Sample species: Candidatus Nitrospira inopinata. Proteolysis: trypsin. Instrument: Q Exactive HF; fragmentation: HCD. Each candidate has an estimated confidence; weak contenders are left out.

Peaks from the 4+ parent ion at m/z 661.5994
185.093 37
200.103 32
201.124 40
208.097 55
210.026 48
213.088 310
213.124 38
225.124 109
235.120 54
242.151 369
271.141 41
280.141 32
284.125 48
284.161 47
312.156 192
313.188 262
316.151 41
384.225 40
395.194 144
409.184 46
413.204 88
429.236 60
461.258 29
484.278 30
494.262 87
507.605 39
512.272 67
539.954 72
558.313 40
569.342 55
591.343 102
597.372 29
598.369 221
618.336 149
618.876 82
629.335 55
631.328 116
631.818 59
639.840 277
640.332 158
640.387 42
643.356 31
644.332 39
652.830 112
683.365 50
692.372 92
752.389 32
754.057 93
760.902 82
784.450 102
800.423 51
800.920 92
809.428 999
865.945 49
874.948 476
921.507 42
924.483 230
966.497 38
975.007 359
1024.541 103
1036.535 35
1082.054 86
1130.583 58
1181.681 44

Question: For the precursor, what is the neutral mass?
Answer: 2642.368 Da, calculated as (m/z − 1.00728) × 4.

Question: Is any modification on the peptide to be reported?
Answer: None to report.

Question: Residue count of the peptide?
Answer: Number of residues: 24.

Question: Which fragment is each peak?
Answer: [(1181.681, "y10+"), (591.343, "y10++"), (692.372, "y12++ +SD"), (760.902, "y13++ +H"), (507.605, "y13+++"), (809.428, "y14++ +P"), (539.954, "y14+++"), (874.948, "y15++ +M"), (924.483, "y16++ +V"), (975.007, "y17++ +T"), (1024.541, "y18++ +V"), (683.365, "y18+++"), (1082.054, "y19++ +D"), (1130.583, "y20++ +P"), (754.057, "y20+++"), (242.151, "b2+ +LQ"), (313.188, "b3+ +A"), (384.225, "b4+ +A"), (752.389, "y13-NH3++"), (800.423, "y14-H2O++"), (800.920, "y14-NH3++"), (865.945, "y15-H2O++"), (966.497, "y17-NH3++"), (225.124, "b2-NH3+"), (185.093, "int(PD-CO)"), (200.103, "int(QA)"), (201.124, "int(VT)"), (213.088, "int(PD)"), (235.120, "int(PH)"), (271.141, "int(QAA)"), (284.125, "int(APD)"), (312.156, "int(PDV)"), (316.151, "int(DVT)"), (413.204, "int(PDVT)"), (512.272, "int(PDVTV)")]

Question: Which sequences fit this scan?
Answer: LQAAPDVTVMPHSDTEAVIHTVRR
Chance of being right: 99%

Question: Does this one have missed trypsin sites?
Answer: After R23; 1 in total.

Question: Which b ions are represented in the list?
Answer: b2, b3 and b4.

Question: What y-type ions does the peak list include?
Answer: y10, y12, y13, y14, y15, y16, y17, y18, y19 and y20.